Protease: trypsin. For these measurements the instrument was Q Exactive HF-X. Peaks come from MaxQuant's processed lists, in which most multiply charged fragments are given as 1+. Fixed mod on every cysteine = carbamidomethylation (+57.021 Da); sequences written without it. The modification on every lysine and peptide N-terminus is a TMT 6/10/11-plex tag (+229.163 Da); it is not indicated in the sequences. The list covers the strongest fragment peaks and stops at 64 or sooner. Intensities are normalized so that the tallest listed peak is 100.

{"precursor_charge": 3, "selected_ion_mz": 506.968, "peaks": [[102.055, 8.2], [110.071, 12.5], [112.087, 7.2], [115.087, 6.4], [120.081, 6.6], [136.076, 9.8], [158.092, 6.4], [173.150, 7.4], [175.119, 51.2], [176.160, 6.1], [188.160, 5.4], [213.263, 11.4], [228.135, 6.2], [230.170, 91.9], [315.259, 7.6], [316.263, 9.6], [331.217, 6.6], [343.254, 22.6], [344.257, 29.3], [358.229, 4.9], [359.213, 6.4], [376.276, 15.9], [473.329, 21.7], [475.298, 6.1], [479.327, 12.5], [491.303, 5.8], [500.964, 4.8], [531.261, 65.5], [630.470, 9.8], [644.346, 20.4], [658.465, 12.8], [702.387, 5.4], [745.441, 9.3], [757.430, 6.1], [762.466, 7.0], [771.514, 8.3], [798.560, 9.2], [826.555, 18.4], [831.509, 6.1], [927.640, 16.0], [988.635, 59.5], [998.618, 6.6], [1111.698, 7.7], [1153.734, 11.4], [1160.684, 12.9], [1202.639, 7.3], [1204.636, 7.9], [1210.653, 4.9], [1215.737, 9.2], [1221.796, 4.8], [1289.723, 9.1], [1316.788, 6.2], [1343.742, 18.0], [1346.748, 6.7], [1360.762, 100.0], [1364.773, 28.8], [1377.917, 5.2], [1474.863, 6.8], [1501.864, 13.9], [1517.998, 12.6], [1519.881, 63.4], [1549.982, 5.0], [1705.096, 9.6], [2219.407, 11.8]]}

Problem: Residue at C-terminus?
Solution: R (arginine).

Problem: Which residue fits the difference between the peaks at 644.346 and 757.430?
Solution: It works out to 113.084, which fits leucine or isoleucine (L/I) (residue mass 113.084).

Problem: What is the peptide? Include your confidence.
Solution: EGDLLTKER, probability 99%

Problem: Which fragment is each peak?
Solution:
ion	m/z
Imm-E	102.055
Imm-R-NH3	112.087
y1-NH3	158.092
y1	175.119
tag ion	230.170
y3(2+)	331.217
b1	359.213
prec-H2O(3+)	500.964
b3	531.261
b4	644.346
y4-NH3	745.441
b5	757.430
y4	762.466
y6	988.635
y8	1160.684
b7	1215.737

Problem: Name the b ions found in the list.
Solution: b1, b3, b4, b5 and b7.

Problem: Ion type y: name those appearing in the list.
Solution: y1, y3, y4, y6 and y8.

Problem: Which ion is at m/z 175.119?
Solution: Peak at m/z 175.119, assigned y1: the last residue (R), charge 1+.